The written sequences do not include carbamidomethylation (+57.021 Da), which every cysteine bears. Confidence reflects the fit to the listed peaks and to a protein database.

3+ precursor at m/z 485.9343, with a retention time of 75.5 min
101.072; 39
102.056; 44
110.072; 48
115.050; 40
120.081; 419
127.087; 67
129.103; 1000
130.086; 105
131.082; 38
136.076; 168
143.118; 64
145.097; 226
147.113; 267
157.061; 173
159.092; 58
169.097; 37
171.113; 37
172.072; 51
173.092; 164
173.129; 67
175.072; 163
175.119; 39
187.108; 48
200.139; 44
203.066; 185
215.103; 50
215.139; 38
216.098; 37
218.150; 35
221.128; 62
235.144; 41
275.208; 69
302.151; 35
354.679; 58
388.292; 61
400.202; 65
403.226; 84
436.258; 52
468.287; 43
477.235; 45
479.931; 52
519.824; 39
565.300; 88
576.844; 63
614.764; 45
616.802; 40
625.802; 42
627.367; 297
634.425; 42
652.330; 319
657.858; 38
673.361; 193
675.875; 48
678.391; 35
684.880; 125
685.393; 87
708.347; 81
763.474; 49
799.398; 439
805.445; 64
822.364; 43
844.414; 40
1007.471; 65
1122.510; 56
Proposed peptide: SDTNFKEFVIKK (confidence 99%)
Modified residues: none
Intensity explained: 45%
Bonds covered: 9 of 11
Source protein: Sulfate transporter (SLC26A2, P50443)
Residues whose order the peaks leave open: F5-K6, F8-V9
Identified fragments: 102.056 -> imm E, 120.081 -> imm F, 129.103 -> y1-H2O, 130.086 -> y1-NH3, 147.113 -> y1, 175.072 -> a2, 203.066 -> b2, 275.208 -> y2, 388.292 -> y3, 479.931 -> precursor-H2O³⁺, 519.824 -> y8²⁺, 576.844 -> y9²⁺, 627.367 -> y10²⁺, 634.425 -> y5, 675.875 -> y11-H2O²⁺, 684.880 -> y11²⁺, 763.474 -> y6, 822.364 -> b7

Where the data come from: Sample source (organism): Homo sapiens. Experimental condition: material: glioblastoma cell line cells. Spectra were acquired by HCD fragmentation.